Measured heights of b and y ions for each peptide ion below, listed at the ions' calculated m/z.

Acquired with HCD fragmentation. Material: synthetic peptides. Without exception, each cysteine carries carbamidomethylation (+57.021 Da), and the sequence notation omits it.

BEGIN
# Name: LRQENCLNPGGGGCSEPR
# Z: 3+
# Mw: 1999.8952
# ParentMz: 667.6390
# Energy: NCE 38
| mz | intensity | Ion |
| :--- | :--- | :--- |
| 175.12 | 152 | y1 |
| 264.15 | 12 | b4(2+) |
| 270.19 | 108 | b2 |
| 272.17 | 999 | y2 |
| 321.17 | 155 | b5(2+) |
| 324.64 | 14 | y5(2+) |
| 353.15 | 12 | y6(2+) |
| 398.25 | 47 | b3 |
| 401.19 | 100 | b6(2+) |
| 487.21 | 233 | y10(2+) |
| 488.25 | 138 | y4 |
| 527.29 | 210 | b4 |
| 641.34 | 457 | b5 |
| 648.28 | 57 | y5 |
| 705.30 | 111 | y6 |
| 762.32 | 155 | y7 |
| 801.37 | 376 | b6 |
| 819.34 | 510 | y8 |
| 876.36 | 852 | y9 |
| 914.45 | 130 | b7 |
| 973.42 | 984 | y10 |
| 1028.49 | 441 | b8 |
| 1087.46 | 112 | y11 |
END

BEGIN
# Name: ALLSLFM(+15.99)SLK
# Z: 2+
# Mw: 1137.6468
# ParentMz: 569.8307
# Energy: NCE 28
| mz | intensity | Ion |
| :--- | :--- | :--- |
| 147.11 | 56 | y1 |
| 185.13 | 731 | b2 |
| 260.20 | 17 | y2 |
| 298.21 | 173 | b3 |
| 347.23 | 58 | y3 |
| 377.71 | 41 | y6(2+) |
| 385.24 | 100 | b4 |
| 421.23 | 16 | y7(2+) |
| 477.77 | 341 | y8(2+) |
| 494.26 | 58 | y4 |
| 498.33 | 21 | b5 |
| 534.31 | 27 | y9(2+) |
| 641.33 | 405 | y5 |
| 754.42 | 302 | y6 |
| 841.45 | 999 | y7 |
| 954.53 | 719 | y8 |
| 1067.62 | 12 | y9 |
END

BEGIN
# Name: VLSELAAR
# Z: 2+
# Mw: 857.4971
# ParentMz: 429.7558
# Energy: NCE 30
| mz | intensity | Ion |
| :--- | :--- | :--- |
| 175.12 | 58 | y1 |
| 213.16 | 200 | b2 |
| 215.64 | 3 | y4(2+) |
| 246.16 | 21 | y2 |
| 280.16 | 1 | y5(2+) |
| 300.19 | 13 | b3 |
| 317.19 | 76 | y3 |
| 323.68 | 5 | y6(2+) |
| 380.22 | 9 | y7(2+) |
| 429.23 | 7 | b4 |
| 430.28 | 190 | y4 |
| 559.32 | 91 | y5 |
| 646.35 | 999 | y6 |
| 759.44 | 125 | y7 |
END

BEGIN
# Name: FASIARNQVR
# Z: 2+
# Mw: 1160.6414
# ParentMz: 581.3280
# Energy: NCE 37
| mz | intensity | Ion |
| :--- | :--- | :--- |
| 175.12 | 999 | y1 |
| 219.11 | 740 | b2 |
| 274.19 | 91 | y2 |
| 306.14 | 440 | b3 |
| 336.70 | 21 | y5(2+) |
| 372.22 | 57 | y6(2+) |
| 402.25 | 69 | y3 |
| 419.23 | 24 | b4 |
| 428.76 | 71 | y7(2+) |
| 444.74 | 29 | b8(2+) |
| 472.28 | 121 | y8(2+) |
| 490.27 | 18 | b5 |
| 507.79 | 118 | y9(2+) |
| 516.29 | 282 | y4 |
| 646.37 | 88 | b6 |
| 672.39 | 14 | y5 |
| 743.43 | 43 | y6 |
| 760.41 | 85 | b7 |
| 888.47 | 229 | b8 |
| 943.54 | 44 | y8 |
| 987.54 | 163 | b9 |
END

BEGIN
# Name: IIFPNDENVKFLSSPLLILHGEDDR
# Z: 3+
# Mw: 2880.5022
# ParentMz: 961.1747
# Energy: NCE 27
| mz | intensity | Ion |
| :--- | :--- | :--- |
| 175.12 | 218 | y1 |
| 227.18 | 999 | b2 |
| 290.15 | 500 | y2 |
| 364.65 | 71 | y6(2+) |
| 374.24 | 200 | b3 |
| 421.19 | 47 | y7(2+) |
| 534.22 | 37 | y4 |
| 534.28 | 40 | y9(2+) |
| 591.24 | 328 | y5 |
| 639.35 | 141 | y11(2+) |
| 682.86 | 47 | y12(2+) |
| 726.38 | 72 | y13(2+) |
| 728.30 | 371 | y6 |
| 841.38 | 347 | y7 |
| 856.45 | 80 | y15(2+) |
| 907.99 | 57 | b16(2+) |
| 920.50 | 91 | y16(2+) |
| 954.46 | 234 | y8 |
| 1021.07 | 35 | b18(2+) |
| 1042.52 | 87 | b9 |
| 1067.55 | 87 | y9 |
| 1091.58 | 70 | y19(2+) |
| 1149.09 | 57 | y20(2+) |
| 1206.11 | 80 | y21(2+) |
| 1254.64 | 550 | y22(2+) |
| 1277.68 | 143 | y11 |
| 1296.69 | 55 | b23(2+) |
| 1317.68 | 33 | b11 |
| 1328.17 | 196 | y23(2+) |
| 1451.75 | 69 | y13 |
| 1564.83 | 32 | y14 |
| 1840.00 | 45 | y16 |
END

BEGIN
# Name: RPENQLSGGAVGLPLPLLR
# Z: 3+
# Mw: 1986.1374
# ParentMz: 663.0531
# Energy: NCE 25
| mz | intensity | Ion |
| :--- | :--- | :--- |
| 175.12 | 21 | y1 |
| 249.13 | 16 | b4(2+) |
| 354.74 | 245 | y6(2+) |
| 411.28 | 30 | y7(2+) |
| 413.21 | 20 | b7(2+) |
| 470.24 | 144 | b9(2+) |
| 489.33 | 17 | y9(2+) |
| 497.25 | 31 | b4 |
| 498.34 | 113 | y4 |
| 505.75 | 257 | b10(2+) |
| 555.29 | 159 | b11(2+) |
| 583.80 | 429 | b12(2+) |
| 611.42 | 28 | y5 |
| 625.31 | 15 | b5 |
| 640.34 | 179 | b13(2+) |
| 708.48 | 999 | y6 |
| 738.39 | 56 | b6 |
| 745.41 | 30 | b15(2+) |
| 825.42 | 48 | b7 |
| 878.58 | 353 | y8 |
| 939.46 | 49 | b9 |
| 977.65 | 36 | y9 |
| 1010.50 | 209 | b10 |
| 1109.57 | 26 | b11 |
| 1166.59 | 145 | b12 |
| 1279.68 | 62 | b13 |
END

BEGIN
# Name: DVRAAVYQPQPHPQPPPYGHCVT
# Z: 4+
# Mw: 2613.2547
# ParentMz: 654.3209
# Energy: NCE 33
| mz | intensity | Ion |
| :--- | :--- | :--- |
| 110.07 | 116 | immonium H |
| 120.07 | 146 | y1 |
| 215.10 | 24 | b2 |
| 371.20 | 25 | b3 |
| 379.16 | 32 | y3 |
| 388.21 | 43 | b7(2+) |
| 442.24 | 21 | b4 |
| 465.71 | 33 | y8(2+) |
| 513.28 | 248 | b5 |
| 514.24 | 70 | y9(2+) |
| 516.22 | 22 | y4 |
| 571.27 | 34 | y15(3+) |
| 573.24 | 44 | y5 |
| 612.35 | 999 | b6 |
| 626.79 | 25 | y11(2+) |
| 743.85 | 154 | y13(2+) |
| 775.41 | 420 | b7 |
| 794.40 | 122 | b14(2+) |
| 799.38 | 28 | b21(3+) |
| 833.36 | 97 | y7 |
| 856.40 | 405 | y15(2+) |
| 903.47 | 180 | b8 |
| 930.41 | 102 | y8 |
| 1027.47 | 299 | y9 |
| 1128.58 | 25 | b10 |
| 1252.58 | 76 | y11 |
END

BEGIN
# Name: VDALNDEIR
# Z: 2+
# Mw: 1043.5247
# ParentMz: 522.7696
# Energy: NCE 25
| mz | intensity | Ion |
| :--- | :--- | :--- |
| 175.12 | 82 | y1 |
| 215.10 | 608 | b2 |
| 286.14 | 506 | b3 |
| 288.20 | 88 | y2 |
| 323.66 | 14 | y5(2+) |
| 380.20 | 40 | y6(2+) |
| 399.22 | 79 | b4 |
| 415.72 | 116 | y7(2+) |
| 417.25 | 79 | y3 |
| 473.24 | 34 | y8(2+) |
| 513.27 | 19 | b5 |
| 532.27 | 198 | y4 |
| 628.29 | 18 | b6 |
| 646.32 | 999 | y5 |
| 757.34 | 12 | b7 |
| 759.40 | 410 | y6 |
| 830.44 | 859 | y7 |
| 945.46 | 536 | y8 |
END